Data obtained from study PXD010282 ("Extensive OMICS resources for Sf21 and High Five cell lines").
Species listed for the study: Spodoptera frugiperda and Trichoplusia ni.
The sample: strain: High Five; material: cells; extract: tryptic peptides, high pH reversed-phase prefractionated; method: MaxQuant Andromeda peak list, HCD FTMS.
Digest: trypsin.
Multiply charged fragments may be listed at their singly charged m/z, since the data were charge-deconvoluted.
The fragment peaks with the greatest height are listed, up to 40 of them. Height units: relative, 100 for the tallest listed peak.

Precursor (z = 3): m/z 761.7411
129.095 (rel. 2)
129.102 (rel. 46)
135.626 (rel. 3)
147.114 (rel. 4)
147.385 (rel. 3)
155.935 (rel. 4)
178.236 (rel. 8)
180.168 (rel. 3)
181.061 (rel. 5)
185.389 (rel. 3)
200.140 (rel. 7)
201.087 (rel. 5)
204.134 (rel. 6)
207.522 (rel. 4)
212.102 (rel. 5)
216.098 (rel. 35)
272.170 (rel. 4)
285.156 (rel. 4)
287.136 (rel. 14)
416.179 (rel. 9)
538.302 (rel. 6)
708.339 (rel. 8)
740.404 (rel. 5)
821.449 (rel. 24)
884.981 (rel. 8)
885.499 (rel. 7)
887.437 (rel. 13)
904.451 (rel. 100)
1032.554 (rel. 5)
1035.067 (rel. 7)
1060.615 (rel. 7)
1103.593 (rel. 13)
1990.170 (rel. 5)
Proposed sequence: SQAEVKPNVNIAKPVFNNEGK
How sure: 99%
Modified residues: none | Share of listed intensity explained: 76% | Backbone bonds with an ion: 11 of 20 | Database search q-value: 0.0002 | Measured neutral mass: 2282.201 Da | Order not fixed by the main ion series: S1-Q2, K6-P7, N8-I11, P14-V15, F16-E19
Peak labels: y1-H2O+ (129.102), y1+ (147.114), internal-AK (200.140), internal-AE (201.087), y2+ (204.134), internal-PN (212.102), b2+ (216.098), b3+ (287.136), b4+ (416.179), internal-PNVNI (538.302), y6+ (708.339), b7+ (740.404), y16++ (884.981), y8-NH3+ (887.437), y8+ (904.451), y9+ (1032.554), y10+ (1103.593)